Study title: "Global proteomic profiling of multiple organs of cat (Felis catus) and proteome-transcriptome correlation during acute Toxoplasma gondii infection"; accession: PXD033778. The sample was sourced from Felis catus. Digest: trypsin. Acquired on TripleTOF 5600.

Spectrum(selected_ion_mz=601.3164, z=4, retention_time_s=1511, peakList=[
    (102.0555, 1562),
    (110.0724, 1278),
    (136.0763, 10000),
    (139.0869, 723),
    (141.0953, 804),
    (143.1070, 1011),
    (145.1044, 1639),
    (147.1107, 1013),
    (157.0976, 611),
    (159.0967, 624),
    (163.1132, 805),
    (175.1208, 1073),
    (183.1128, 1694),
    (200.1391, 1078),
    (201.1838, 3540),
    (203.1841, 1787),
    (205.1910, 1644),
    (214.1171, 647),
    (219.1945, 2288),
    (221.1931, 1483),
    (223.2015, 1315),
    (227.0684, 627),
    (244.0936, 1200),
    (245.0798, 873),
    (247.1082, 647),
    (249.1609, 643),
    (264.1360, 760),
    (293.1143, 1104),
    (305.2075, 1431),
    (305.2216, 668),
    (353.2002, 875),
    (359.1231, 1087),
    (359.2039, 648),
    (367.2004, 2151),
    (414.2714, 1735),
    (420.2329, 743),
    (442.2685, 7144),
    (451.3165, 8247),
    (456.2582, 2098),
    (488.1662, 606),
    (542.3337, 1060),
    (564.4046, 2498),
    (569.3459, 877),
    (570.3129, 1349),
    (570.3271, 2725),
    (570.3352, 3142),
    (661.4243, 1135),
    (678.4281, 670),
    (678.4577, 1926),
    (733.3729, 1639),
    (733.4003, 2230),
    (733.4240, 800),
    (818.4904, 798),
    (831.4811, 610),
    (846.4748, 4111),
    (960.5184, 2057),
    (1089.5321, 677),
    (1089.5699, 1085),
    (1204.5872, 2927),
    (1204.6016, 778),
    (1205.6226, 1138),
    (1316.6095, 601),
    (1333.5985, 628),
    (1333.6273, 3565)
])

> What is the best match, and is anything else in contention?
[iTRAQ8plex]-HQYINEDEYEVNLK[iTRAQ8plex]
Match confidence: very strong
Also possible: n/a

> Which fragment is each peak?
102.06,imm E
110.07,imm H
136.08,imm Y
214.12,VN internal
244.09,NE internal
293.11,EY internal
367.20,b3^2
414.27,a1
442.27,b1
451.32,y1
542.33,a2
564.40,y2
570.33,b2
661.42,y3-NH3
733.40,b3
846.47,b4
960.52,b5
1089.57,b6
1204.59,b7
1316.61,b8-NH3
1333.63,b8

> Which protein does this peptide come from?
Ubiquitin carboxyl-terminal hydrolase 7 (USP7, A0ABI7WNU8), residues 1053 to 1066.

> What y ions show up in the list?
y1 and y2.